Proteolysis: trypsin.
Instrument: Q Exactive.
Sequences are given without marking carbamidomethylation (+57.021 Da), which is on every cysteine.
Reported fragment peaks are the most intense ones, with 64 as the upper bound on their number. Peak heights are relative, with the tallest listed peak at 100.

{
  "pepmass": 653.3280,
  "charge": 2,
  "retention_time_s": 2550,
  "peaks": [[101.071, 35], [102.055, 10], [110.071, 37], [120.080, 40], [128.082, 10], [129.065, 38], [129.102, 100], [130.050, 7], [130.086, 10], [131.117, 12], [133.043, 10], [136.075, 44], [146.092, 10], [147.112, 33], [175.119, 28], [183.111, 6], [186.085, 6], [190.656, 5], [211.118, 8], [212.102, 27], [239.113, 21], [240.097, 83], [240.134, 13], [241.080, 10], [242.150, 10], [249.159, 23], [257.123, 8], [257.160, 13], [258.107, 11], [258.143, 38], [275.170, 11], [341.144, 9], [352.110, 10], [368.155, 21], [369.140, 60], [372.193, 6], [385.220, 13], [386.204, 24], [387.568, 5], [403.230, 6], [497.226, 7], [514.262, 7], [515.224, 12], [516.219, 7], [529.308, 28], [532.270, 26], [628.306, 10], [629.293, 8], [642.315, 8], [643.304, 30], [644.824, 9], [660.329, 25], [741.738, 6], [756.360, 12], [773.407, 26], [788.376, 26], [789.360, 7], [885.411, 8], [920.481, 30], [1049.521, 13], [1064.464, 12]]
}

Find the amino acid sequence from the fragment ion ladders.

The uncharged mass of the precursor at m/z 653.3280 (2+) is 1304.641 Da.

In the y series, reading runs from the C-terminus and begins at water plus a proton (19.018):
y1 147.112: +128.094 = K
y2 275.170: +128.058 = Q
y3 403.230: +128.060 = Q
y4 532.270: +129.040 = E
y5 660.329: +128.059 = Q
y6 773.407: +113.078 = L/I
y7 920.481: +147.074 = F
y8 1049.521: +129.040 = E
Last y ion to whole peptide (MH+): 256.13 = perhaps Q + Q

Sequence with mass gaps: (256.13 Da)EFLQEQQK. Any L could be I.

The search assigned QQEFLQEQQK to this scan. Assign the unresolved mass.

256.13 Da is QQ, whose residues add up to 256.117.
The peptide's calculated mass is 1304.636 Da.

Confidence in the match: 0.99
Ions assigned:
101.07 → a1
102.06 → imm(E)
120.08 → imm(F)
129.10 → y1-H2O
130.09 → y1-NH3
147.11 → y1
239.11 → b2-H2O
240.10 → b2-NH3
242.15 → int LQ
257.12 → b2
257.16 → y2-H2O
258.11 → int QE
258.14 → y2-NH3
275.17 → y2
368.16 → b3-H2O
369.14 → b3-NH3
385.22 → y3-H2O
386.20 → y3-NH3
403.23 → y3
514.26 → y4-H2O
515.22 → b4-H2O
532.27 → y4
628.31 → b5-H2O
629.29 → b5-NH3
642.32 → y5-H2O
643.30 → y5-NH3
660.33 → y5
756.36 → b6-H2O
773.41 → y6
885.41 → b7-H2O
920.48 → y7
1049.52 → y8